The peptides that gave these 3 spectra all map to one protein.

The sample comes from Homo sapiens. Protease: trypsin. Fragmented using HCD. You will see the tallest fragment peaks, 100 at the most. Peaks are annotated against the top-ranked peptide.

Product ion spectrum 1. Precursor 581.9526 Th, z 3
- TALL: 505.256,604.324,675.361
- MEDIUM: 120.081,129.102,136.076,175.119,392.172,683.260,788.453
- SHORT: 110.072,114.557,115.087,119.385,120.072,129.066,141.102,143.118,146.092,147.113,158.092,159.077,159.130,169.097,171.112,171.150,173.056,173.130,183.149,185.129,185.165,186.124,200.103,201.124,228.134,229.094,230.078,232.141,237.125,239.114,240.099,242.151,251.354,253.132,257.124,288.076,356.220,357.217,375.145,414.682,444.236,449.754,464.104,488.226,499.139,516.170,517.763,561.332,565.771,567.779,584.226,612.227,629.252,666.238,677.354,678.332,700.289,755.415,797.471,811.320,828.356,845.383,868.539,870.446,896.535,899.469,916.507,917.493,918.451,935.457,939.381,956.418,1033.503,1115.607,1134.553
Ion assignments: y6 (675.361), y5 (604.324), y4 (505.256), y7 (788.453), y3 (392.172), b7-NH3 (683.260), y1 (175.119), b5 (516.170), b6-NH3 (612.227), b6 (629.252), y3-NH3 (375.145), y8 (916.507), internal-LA (185.129), internal-AQ (200.103), b7 (700.289), internal-AV-CO (143.118), b9-NH3 (939.381), b5-NH3 (499.139), b8-NH3 (811.320), y4-NH3 (488.226), y1-NH3 (158.092), b8 (828.356), internal-QQ (257.124), b9 (956.418), y2 (232.141), internal-AV (171.112), y8-NH3 (899.469), b2 (173.056), y4(2+) (253.132), internal-NN (229.094), internal-DN (230.078), y10 (1115.607), internal-QL (242.151), internal-NL (228.134)
Assignment: DGDNNLAQQLAVLC(cam)GR
Match confidence: 99%

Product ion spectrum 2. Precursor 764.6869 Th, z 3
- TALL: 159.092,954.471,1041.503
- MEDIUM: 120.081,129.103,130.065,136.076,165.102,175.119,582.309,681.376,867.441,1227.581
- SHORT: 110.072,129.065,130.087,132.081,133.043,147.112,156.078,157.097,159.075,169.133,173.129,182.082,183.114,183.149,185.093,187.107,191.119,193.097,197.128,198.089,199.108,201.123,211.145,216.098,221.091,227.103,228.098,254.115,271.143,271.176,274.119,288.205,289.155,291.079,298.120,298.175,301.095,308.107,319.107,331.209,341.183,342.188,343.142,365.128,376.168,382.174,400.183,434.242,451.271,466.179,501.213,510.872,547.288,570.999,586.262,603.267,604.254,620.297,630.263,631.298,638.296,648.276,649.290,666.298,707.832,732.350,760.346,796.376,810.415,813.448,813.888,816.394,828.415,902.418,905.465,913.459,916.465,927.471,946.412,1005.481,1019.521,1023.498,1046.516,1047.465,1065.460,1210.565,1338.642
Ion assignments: imm W (159.092), y9 (1041.503), y8 (954.471), imm F (120.081), y7 (867.441), y10 (1227.581), y1 (175.119), y4 (582.309), y5 (681.376), imm Y (136.076), y3 (451.271), b6-H2O (648.276), internal-PSSQ (400.183), b6 (666.298), internal-PS (185.093), b2 (308.107), internal-SQ (216.098), y2 (288.205), y6 (810.415), a6 (638.296), internal-SL (201.123), internal-C(cam)GT (319.107), internal-GT (159.075), internal-PS-CO (157.097), imm C(cam) (133.043), y10-NH3 (1210.565), b10-H2O (1047.465), y9-H2O (1023.498), internal-WS (274.119), b4 (466.179), internal-SLP (298.175), b10 (1065.460), internal-LP-CO (183.149), internal-PSSQW (586.262), internal-SL-H2O (183.114), internal-SL-CO (173.129), y2-NH3 (271.176), y14(2+) (813.888), b3 (365.128), internal-C(cam)GT-H2O (301.095), internal-SQ-H2O (198.089), internal-LP (211.145), y3-NH3 (434.242)
Assignment: FC(cam)GTSLPSSQWSSGEVMYLR
Match confidence: 99%

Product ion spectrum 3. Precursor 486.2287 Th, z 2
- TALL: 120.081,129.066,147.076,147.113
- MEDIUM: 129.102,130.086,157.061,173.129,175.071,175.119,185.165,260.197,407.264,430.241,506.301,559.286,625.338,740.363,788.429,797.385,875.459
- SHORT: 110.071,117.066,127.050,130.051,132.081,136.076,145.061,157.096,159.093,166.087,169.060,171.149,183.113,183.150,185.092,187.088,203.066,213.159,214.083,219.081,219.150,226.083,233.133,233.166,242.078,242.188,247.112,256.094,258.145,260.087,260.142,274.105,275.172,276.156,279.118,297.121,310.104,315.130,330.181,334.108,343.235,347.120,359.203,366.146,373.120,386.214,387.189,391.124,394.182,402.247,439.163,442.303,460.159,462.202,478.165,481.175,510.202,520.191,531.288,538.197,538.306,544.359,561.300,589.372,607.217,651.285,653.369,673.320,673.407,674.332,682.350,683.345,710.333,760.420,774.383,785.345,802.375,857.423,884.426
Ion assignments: a2 (147.076), imm F (120.081), y1 (147.113), y7 (797.385), b2 (175.071), y1-H2O (129.102), y2 (260.197), y5 (625.338), y1-NH3 (130.086), y3 (407.264), b2-H2O (157.061), y6 (740.363), internal-SGD (260.087), internal-SMF (366.146), y8 (884.426), b3-H2O (214.083), y4 (538.306), y2-H2O (242.188), internal-DSM (334.108), internal-DSMF (481.175), internal-SGD-H2O (242.078), b4 (347.120)
Assignment: SSGDSMFIK
Match confidence: 99%
Likely also present: RTTAENEFVM(ox)LK/3 at m/z 485.58, with b3 (359.203), b4 (430.241), y4 (506.301), b5 (559.286), y5 (653.369)

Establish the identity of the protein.
Cubilin (CUBN, O60494).